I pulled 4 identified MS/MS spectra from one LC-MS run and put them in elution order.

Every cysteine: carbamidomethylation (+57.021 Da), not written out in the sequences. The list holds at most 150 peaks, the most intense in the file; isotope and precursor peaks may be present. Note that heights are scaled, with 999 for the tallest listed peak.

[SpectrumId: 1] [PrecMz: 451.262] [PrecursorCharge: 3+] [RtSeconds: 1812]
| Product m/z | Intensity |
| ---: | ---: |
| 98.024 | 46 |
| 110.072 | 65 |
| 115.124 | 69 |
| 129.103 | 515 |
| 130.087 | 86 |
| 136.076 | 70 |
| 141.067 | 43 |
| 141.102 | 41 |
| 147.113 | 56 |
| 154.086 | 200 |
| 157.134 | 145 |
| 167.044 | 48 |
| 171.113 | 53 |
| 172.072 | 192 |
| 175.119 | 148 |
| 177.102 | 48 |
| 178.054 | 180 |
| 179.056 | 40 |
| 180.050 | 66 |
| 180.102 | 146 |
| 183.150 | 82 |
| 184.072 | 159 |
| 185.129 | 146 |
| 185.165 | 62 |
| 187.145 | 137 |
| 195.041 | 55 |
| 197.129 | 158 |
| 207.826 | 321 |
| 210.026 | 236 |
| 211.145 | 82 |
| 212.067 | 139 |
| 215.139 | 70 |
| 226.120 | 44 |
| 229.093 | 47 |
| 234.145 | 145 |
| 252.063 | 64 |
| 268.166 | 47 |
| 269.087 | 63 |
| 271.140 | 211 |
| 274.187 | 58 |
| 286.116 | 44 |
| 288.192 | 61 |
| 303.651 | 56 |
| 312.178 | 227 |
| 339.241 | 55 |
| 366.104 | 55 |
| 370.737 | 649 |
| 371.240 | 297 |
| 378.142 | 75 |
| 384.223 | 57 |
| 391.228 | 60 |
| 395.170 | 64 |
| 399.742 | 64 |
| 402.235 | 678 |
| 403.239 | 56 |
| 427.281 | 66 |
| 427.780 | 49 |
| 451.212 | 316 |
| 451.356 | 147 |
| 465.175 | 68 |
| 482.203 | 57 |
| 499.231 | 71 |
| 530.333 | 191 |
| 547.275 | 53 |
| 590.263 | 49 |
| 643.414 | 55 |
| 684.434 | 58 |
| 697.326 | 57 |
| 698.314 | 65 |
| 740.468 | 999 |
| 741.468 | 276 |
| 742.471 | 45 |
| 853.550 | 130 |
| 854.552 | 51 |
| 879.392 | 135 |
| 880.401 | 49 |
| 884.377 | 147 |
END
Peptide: NNGNVLPLKPASK
Confidence: high, 99%
Measured neutral mass: 1350.764 Da
Ion assignments:
740.468 y7
402.235 y4
370.737 y7++
129.103 y1-H2O
371.240 y7++ iso1
741.468 y7 iso1
271.140 internal GNV
530.333 y5
234.145 y2
212.067 b2-NH3
853.550 y8
130.087 y1-NH3
499.231 b5
427.281 y8++
269.087 b3-NH3
384.223 y4-H2O
482.203 b5-NH3
147.113 y1
403.239 y4 iso1
643.414 y6
339.241 internal PLK
854.552 y8 iso1
427.780 y8++ iso1
229.093 b2
742.471 y7 iso2
286.116 b3

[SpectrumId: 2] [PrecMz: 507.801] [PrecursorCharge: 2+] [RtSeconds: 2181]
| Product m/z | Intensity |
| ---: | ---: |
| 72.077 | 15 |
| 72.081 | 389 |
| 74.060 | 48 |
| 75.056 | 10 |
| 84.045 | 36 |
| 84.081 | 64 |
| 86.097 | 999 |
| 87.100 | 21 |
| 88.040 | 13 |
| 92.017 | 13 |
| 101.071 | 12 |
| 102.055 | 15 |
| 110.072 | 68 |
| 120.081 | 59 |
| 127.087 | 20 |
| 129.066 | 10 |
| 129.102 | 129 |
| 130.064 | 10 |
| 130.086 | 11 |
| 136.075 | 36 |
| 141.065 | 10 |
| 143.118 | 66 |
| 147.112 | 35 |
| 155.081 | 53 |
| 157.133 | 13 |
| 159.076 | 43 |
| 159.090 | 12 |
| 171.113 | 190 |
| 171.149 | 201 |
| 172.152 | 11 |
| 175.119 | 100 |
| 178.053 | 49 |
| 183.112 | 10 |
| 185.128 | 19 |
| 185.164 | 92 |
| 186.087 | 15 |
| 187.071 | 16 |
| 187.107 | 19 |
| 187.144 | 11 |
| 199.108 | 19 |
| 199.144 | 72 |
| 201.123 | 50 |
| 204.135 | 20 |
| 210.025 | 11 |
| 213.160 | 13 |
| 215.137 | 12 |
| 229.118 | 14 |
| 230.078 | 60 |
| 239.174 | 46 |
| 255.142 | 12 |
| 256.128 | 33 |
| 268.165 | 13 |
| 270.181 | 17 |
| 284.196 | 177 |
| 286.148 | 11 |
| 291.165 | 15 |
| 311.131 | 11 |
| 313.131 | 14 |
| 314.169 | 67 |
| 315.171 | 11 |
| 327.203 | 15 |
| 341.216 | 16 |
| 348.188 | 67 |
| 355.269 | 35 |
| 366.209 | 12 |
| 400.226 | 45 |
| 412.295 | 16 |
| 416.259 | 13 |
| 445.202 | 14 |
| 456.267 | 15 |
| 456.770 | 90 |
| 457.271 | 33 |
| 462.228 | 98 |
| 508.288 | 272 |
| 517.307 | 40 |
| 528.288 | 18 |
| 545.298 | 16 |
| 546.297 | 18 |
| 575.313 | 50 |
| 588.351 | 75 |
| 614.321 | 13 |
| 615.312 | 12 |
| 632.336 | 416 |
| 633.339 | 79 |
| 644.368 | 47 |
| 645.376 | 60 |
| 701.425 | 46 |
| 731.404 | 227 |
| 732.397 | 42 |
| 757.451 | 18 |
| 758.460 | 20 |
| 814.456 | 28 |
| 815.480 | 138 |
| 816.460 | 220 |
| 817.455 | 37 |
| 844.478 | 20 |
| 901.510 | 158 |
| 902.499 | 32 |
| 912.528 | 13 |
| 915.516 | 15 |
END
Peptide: IGLVGINGSGK
Confidence: high, 99%
Measured neutral mass: 1013.587 Da
Ion assignments:
86.097 imm L/I
632.336 y7
72.081 imm V
731.404 y8
171.113 b2
284.196 b3
901.510 y10
129.102 y1-H2O
462.228 y5
185.164 internal LV-CO
633.339 y7 iso1
348.188 y4
143.118 a2
84.081 imm K-NH3
575.313 y6
147.112 y1
87.100 imm L/I iso1
204.135 y2
187.107 y2-NH3
270.181 internal GLV
291.165 y3
327.203 internal GLVG
445.202 y5-NH3
614.321 y7-H2O
213.160 internal LV
615.312 y7-NH3
366.209 y8++
130.086 y1-NH3
Likely co-fragmented peptide: TPGLVEQLR, 2+, precursor 506.79. Ions: y1 175.119, b2 199.108, b3 256.128, y3 416.259, y5 644.368, y6 757.451

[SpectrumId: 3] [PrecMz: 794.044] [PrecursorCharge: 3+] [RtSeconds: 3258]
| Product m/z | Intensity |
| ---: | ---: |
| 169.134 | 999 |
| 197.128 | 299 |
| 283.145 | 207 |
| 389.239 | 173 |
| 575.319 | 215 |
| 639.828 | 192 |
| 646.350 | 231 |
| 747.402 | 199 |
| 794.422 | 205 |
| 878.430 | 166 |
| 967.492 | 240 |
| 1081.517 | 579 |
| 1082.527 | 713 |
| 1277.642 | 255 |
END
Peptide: YFNDTYEGLPVNGYTAWLEK
Confidence: fairly high, 90%
Measured neutral mass: 2379.110 Da
Ion assignments:
169.134 internal PV-CO
1082.527 y9 iso1
1081.517 y9
197.128 internal PV
1277.642 y11
967.492 y8
646.350 y5
575.319 y4
283.145 a2
747.402 y6
389.239 y3

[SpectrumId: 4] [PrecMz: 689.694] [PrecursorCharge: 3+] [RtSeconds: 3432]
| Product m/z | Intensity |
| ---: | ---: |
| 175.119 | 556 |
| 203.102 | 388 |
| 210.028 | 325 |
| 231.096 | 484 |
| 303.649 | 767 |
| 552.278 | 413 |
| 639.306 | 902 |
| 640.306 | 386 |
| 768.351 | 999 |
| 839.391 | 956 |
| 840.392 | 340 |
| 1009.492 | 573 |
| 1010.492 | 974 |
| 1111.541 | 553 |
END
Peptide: TEAVATLASLTGLAESYVDR
Confidence: fairly high, 90%
Measured neutral mass: 2066.060 Da
Ion assignments:
768.351 y6
839.391 y7
639.306 y5
1009.492 y9
175.119 y1
231.096 b2
552.278 y4
203.102 a2
640.306 y5 iso1
840.392 y7 iso1

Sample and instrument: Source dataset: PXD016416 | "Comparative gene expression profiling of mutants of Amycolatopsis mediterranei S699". The sample is from Amycolatopsis mediterranei S699. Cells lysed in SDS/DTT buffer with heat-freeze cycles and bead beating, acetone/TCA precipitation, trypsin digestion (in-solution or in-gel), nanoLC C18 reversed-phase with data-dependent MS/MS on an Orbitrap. Experimental condition: material: cells. Enzymatic digestion was performed using trypsin. Tandem mass spectra were obtained on Q Exactive.